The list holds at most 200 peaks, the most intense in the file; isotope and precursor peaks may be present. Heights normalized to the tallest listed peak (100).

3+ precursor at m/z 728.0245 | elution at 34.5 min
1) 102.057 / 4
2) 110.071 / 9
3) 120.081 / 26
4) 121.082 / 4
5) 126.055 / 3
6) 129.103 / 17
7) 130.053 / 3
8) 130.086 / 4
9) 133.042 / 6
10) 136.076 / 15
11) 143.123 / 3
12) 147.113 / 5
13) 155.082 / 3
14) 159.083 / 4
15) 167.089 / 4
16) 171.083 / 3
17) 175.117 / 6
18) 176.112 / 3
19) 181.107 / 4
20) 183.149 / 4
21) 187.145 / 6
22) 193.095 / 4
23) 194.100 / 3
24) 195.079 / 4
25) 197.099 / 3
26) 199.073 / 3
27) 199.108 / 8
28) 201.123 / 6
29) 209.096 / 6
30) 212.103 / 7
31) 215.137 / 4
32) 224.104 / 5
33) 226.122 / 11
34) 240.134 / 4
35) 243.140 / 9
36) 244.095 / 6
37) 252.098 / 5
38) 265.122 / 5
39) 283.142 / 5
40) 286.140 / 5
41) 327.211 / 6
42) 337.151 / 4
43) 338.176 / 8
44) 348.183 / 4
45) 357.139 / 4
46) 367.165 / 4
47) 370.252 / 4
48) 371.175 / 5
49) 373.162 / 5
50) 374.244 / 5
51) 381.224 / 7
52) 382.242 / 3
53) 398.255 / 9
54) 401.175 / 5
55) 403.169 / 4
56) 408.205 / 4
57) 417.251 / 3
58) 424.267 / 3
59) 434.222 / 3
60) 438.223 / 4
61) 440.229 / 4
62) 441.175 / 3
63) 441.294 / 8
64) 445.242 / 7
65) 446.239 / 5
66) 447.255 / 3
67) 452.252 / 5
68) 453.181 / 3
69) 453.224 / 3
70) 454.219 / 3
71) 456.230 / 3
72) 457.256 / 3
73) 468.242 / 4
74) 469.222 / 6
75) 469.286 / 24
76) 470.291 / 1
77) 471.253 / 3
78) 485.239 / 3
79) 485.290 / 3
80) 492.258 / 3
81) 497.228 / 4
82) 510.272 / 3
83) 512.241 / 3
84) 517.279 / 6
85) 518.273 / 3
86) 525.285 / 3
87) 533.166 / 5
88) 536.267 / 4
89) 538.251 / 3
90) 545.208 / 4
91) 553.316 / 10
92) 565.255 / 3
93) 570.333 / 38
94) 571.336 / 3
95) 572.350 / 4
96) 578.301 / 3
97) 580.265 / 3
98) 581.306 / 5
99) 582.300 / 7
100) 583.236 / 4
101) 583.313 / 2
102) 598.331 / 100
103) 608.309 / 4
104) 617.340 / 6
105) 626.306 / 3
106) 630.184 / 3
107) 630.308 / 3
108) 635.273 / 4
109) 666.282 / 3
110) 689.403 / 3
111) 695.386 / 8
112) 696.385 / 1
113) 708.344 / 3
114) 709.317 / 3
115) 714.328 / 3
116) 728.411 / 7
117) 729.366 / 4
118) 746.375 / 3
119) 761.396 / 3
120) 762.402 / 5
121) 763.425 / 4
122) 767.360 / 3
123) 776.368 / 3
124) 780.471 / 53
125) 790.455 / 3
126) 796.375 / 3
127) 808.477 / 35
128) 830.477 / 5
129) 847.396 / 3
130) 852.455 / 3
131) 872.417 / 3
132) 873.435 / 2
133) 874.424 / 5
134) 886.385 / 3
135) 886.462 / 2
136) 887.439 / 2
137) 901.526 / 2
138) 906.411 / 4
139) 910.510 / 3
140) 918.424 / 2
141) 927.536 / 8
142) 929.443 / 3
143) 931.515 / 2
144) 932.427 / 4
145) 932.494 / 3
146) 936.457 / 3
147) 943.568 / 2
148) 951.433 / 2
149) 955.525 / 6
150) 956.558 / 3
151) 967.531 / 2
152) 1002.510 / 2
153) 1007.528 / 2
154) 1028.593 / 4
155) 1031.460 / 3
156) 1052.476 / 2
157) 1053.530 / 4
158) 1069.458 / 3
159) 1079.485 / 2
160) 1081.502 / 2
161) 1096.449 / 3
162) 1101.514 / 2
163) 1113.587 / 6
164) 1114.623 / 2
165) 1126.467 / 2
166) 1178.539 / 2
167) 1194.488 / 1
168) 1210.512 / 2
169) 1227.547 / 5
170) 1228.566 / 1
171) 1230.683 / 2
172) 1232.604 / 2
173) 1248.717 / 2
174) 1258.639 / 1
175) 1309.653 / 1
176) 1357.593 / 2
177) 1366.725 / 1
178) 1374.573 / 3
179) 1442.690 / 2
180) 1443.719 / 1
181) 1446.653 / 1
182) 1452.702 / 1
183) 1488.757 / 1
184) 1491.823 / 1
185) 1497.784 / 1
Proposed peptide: RGIAAEPLFTGYC(cam)ENENKI
P(correct): 99%
Modified residues: carbamidomethylation on C13; Precursor error: -0.4 ppm; Backbone bonds with an ion: 12 of 18; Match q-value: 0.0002; Protein match: Beta-hexosaminidase (HEXB, G1SNQ8); Residues: 514-532; Organism: Oryctolagus cuniculus; Measured neutral mass: 2181.052 Da; Order not shown by the fragments: R1-I3, T10-G11, N15-E16, N17-I19
Annotation: 374.244 -> y3 +NKI | 617.340 -> y5 +NE | 746.375 -> y6 +E | 906.411 -> y7 +C(cam) | 1069.458 -> y8 +Y | 1227.547 -> y10 +TG | 327.211 -> b3 +RGI | 398.255 -> b4 +A | 469.286 -> b5 +A | 598.331 -> b6 +E | 695.386 -> b7 +P | 808.477 -> b8 +L | 955.525 -> b9 +F | 1113.587 -> b11 +TG | 243.140 -> y4-H2O^2+ | 1210.512 -> y10-NH3 | 1357.593 -> y11-NH3 | 381.224 -> b4-NH3 | 581.306 -> b6-NH3 | 790.455 -> b8-H2O | 441.294 -> a5 | 533.166 -> int. C(cam)ENE | 102.057 -> Imm-E | 120.081 -> Imm-F | 133.042 -> Imm-C(cam) | 136.076 -> Imm-Y | 470.291 -> b5 iso1 | 696.385 -> b7 iso1

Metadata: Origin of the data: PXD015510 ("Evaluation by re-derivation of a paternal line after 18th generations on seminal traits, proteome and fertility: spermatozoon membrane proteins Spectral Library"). The sample was taken from Oryctolagus cuniculus cuniculus. Recorded for this sample: strain: paternal line R; material: spermatozoa. Protease used: trypsin. Mass spectrometer used: TripleTOF 5600.